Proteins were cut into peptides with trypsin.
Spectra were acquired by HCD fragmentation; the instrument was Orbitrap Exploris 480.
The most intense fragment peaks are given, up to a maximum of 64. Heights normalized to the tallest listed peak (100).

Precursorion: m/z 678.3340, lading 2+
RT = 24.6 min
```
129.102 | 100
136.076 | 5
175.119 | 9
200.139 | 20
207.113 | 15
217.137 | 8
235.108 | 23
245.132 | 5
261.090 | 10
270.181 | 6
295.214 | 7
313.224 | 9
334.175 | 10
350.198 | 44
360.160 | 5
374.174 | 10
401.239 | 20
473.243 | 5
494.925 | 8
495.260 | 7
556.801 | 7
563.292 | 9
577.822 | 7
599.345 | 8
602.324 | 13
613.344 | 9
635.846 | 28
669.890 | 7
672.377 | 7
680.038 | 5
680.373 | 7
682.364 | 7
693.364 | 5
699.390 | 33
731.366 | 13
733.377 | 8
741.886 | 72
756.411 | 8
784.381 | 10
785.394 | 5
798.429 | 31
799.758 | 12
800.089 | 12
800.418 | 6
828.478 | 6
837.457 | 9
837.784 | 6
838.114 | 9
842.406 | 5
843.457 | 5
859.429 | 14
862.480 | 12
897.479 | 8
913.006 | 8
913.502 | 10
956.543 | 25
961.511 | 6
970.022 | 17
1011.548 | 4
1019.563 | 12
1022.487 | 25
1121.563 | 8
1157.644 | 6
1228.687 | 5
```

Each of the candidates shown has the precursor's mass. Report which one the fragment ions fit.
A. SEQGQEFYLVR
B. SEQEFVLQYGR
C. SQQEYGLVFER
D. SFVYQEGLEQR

D
Tally of matched b and y ions: 1 for A, 1 for B, 1 for C and 8 for D.

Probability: 0.99
Fragment assignments: 175.12 (y1 +R) | 602.32 (y5) | 731.37 (y6 +E) | 859.43 (y7 +Q) | 1022.49 (y8 +Y) | 1121.56 (y9 +V) | 235.11 (b2 +SF) | 334.18 (b3 +V) | 842.41 (y7-NH3) | 207.11 (a2) | 136.08 (imm(Y))
Likely interfering peptide: KASELGKEIPTAL/2 at m/z 678.89, with 200.14 (b2) | 401.24 (y4) | 828.48 (y8) | 843.46 (b8) | 956.54 (b9) | 1157.64 (y11)